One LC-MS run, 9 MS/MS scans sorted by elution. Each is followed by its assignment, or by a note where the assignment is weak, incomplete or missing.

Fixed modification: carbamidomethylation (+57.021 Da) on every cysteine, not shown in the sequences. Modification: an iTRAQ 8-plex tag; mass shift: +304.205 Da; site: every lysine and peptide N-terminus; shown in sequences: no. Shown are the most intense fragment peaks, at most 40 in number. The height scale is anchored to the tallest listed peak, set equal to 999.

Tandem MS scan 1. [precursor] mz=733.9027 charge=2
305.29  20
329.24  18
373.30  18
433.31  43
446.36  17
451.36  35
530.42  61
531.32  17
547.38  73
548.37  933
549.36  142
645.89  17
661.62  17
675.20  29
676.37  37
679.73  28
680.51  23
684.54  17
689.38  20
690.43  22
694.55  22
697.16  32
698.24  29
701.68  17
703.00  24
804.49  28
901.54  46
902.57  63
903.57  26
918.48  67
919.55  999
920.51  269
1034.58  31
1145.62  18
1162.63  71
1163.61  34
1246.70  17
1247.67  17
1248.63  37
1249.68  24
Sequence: QDQQDPK [more likely than not]
Neutral mass: 1465.791 Da
Annotated peaks:
451.36  y1
548.37  y2 or b2
676.37  b3
804.49  b4
919.55  y5
920.51  y5 isotope
1034.58  y6

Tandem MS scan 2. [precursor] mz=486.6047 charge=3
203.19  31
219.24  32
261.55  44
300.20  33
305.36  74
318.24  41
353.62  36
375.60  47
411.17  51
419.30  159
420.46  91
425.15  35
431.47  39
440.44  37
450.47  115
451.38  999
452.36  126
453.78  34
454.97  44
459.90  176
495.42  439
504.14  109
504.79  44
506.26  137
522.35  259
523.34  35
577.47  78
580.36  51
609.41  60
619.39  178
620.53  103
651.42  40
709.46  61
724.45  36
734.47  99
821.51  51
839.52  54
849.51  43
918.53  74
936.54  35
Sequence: NSLDDSAK [highly likely]
Mods: only the fixed ones
Explained intensity: 74%
Neutral mass: 1456.792 Da
Stretches of unproven order: none
Annotated peaks:
305.36  y3++
419.30  b1
425.15  b5++
451.38  y1
452.36  y1 isotope
459.90  b6-H2O++
495.42  b7-H2O++
504.14  b7++
506.26  b2
522.35  y2
523.34  y2 isotope
609.41  y3
619.39  b3
724.45  y4
734.47  b4
839.52  y5
849.51  b5
918.53  b6-H2O
936.54  b6

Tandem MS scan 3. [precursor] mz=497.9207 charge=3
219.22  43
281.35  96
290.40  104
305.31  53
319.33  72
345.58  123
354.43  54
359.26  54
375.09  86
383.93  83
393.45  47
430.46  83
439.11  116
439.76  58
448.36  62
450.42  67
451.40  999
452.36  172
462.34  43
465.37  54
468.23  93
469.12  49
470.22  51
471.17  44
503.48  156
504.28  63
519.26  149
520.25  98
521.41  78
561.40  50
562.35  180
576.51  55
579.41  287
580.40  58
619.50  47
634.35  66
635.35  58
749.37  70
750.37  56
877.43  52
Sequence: no confident match
Neutral mass: 1490.740 Da

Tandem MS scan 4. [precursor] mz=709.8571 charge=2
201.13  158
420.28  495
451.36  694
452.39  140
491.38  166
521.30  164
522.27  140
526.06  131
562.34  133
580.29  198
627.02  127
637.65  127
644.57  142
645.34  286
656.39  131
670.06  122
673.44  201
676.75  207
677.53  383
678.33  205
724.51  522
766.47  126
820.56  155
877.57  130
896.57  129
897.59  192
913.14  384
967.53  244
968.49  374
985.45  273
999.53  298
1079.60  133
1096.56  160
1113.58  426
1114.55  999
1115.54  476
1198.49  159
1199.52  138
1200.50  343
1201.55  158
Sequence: unknown
Neutral mass: 1417.700 Da

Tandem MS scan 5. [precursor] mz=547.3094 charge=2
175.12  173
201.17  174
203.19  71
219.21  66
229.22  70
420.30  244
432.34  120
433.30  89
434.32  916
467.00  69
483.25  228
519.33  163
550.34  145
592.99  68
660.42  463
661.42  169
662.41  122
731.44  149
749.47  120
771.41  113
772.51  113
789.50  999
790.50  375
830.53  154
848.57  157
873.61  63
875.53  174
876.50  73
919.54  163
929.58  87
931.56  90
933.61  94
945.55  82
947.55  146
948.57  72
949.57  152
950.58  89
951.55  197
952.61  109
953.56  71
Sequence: EDLSVAR [more likely than not]
Neutral mass: 1092.604 Da
Annotated peaks:
175.12  y1
229.22  y2-NH3
432.34  y4
434.32  b1
660.42  y6
661.42  y6 isotope
662.41  b3
731.44  b4-H2O
749.47  b4
830.53  b5-H2O
848.57  b5
919.54  b6

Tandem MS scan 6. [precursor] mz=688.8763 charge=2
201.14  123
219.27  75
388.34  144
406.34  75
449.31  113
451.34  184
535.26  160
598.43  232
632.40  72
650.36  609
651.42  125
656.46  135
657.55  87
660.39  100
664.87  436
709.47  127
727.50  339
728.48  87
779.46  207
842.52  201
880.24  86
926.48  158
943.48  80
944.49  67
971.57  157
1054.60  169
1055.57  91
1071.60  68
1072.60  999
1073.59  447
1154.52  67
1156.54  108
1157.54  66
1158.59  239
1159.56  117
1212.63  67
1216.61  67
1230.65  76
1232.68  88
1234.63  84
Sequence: AMGSGAM(+15.99)K [about even]
Neutral mass: 1375.738 Da
Annotated peaks:
451.34  y1
598.43  y2
709.47  y4-NH3
779.46  b6
926.48  b7

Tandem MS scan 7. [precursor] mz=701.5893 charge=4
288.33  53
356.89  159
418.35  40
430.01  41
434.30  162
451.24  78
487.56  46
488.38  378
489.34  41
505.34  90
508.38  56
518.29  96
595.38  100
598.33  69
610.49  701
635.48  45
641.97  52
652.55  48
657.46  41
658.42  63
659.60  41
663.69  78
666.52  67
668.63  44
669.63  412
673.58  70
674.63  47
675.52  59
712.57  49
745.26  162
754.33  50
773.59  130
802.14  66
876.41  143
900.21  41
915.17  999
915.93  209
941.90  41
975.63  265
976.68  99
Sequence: LEQSNVPEGPGSGTGDESSGPRGER [highly likely]
Mods: only the fixed ones
Explained intensity: 48%
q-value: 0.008
Neutral mass: 2802.328 Da
Stretches of unproven order: E2-Q3, S4-N5, P7-E8, P10-R25
Annotated peaks:
418.35  b1
610.49  y19+++
657.46  b3-H2O
658.42  b3-NH3
675.52  b3
773.59  y16++
802.14  y17++
876.41  b5
915.17  y19++
975.63  b6
976.68  b6 isotope

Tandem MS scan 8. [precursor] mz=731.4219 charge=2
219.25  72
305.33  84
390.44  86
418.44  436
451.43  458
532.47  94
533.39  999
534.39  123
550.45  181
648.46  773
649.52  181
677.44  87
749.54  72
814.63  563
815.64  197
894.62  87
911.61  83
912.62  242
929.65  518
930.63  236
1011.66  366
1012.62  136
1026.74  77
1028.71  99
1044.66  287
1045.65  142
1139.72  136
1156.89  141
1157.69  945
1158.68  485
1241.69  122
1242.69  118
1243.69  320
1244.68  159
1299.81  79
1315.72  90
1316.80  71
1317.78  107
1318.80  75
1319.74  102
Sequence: LDDTYVK [highly likely]
Mods: only the fixed ones
Explained intensity: 66%
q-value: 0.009
Neutral mass: 1460.829 Da
Stretches of unproven order: none
Annotated peaks:
390.44  a1
418.44  b1
451.43  y1
532.47  y2-H2O
533.39  b2
534.39  b2 isotope
550.45  y2
648.46  b3
649.52  b3 isotope
749.54  b4
814.63  y4
815.64  y4 isotope
894.62  b5-H2O
911.61  y5-H2O
912.62  b5
929.65  y5
930.63  y5 isotope
1011.66  b6
1012.62  b6 isotope
1026.74  y6-H2O
1044.66  y6
1045.65  y6 isotope

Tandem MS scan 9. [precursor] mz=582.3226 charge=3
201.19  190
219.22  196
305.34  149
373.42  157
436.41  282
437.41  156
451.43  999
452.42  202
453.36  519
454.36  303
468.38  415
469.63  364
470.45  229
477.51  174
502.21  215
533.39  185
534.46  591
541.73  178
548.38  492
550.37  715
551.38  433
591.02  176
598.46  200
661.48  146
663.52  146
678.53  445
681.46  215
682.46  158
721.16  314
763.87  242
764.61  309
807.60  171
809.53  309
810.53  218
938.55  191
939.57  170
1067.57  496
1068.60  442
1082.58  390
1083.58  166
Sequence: none found
Neutral mass: 1743.946 Da

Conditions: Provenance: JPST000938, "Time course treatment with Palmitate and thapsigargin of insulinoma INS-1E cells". Sample source (organism): Rattus rattus. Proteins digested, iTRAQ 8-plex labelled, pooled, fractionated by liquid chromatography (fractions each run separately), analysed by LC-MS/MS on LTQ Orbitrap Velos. Sample conditions: material: INS-1E insulinoma cells; strain: INS-1E. Proteolysis: trypsin. The instrument in this experiment was LTQ Orbitrap Velos; ions were fragmented by CID. Fragment tolerance: 0.5 m/z.